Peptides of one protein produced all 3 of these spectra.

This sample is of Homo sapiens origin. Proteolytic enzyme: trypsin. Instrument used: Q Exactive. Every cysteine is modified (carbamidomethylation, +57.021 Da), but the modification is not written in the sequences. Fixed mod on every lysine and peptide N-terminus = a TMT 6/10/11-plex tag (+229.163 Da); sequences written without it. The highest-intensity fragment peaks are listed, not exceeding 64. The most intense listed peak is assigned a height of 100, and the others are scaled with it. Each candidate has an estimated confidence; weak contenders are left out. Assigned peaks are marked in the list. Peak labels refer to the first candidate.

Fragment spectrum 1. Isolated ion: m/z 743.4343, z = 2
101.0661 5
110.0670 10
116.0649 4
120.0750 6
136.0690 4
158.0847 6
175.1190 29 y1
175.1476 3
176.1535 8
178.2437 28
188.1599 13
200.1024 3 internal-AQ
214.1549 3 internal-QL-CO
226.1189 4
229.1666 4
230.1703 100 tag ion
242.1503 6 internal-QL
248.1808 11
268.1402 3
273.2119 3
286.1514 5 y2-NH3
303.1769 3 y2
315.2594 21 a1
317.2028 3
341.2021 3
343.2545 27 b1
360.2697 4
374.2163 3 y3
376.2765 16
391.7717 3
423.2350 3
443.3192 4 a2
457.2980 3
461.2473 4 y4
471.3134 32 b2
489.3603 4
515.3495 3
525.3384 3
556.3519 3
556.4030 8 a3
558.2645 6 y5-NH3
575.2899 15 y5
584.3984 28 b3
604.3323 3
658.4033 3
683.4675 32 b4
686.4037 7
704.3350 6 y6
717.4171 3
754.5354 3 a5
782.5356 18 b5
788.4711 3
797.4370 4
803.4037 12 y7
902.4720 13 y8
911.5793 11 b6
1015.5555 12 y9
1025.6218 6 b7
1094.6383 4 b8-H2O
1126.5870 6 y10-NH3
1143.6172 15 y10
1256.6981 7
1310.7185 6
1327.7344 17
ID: LQLVVENSAQR
Posterior probability: 0.99
Next best: none close

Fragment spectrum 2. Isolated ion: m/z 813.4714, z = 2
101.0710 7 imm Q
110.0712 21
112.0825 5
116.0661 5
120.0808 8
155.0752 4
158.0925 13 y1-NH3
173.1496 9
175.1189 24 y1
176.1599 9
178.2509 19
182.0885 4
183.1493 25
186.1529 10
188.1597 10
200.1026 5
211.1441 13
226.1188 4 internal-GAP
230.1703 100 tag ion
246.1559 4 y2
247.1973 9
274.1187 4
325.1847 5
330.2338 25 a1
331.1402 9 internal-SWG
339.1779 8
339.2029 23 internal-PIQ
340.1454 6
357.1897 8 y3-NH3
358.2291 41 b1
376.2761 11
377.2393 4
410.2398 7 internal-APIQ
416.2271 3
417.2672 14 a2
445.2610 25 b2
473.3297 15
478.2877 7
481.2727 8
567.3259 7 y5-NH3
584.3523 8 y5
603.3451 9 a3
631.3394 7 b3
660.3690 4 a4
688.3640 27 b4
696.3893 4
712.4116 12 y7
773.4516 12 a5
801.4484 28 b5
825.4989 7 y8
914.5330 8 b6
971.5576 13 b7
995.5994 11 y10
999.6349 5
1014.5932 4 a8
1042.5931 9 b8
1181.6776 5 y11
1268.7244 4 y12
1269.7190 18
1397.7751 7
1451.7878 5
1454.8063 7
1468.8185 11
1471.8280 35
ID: QSWGLLGAPIQAR
Posterior probability: 0.99
Next best: none close

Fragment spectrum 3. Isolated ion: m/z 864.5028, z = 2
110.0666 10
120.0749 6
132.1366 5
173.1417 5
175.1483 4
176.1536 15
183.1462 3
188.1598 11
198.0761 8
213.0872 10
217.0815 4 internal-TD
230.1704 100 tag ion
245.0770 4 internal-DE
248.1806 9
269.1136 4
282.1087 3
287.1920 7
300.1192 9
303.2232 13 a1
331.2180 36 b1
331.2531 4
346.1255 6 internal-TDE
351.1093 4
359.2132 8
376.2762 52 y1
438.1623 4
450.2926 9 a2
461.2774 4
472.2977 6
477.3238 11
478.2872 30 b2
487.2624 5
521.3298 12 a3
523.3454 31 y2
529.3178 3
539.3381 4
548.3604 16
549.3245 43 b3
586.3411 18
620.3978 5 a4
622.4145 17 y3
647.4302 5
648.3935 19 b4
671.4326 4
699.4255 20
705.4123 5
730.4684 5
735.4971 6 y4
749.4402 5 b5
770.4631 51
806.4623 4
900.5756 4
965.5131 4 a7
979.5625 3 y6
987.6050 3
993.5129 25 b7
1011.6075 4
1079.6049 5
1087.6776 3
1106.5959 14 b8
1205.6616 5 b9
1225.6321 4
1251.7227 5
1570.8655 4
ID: TFAVTDELVFK
Posterior probability: 0.99
Next best: none close

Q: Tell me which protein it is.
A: Coiled-coil domain-containing protein 22 (CCDC22, O60826).

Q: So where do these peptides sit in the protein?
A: QSWGLLGAPIQAR (258-270), LQLVVENSAQR (403-413), TFAVTDELVFK (535-545).

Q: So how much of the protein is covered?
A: Coverage 6% (35/627 residues).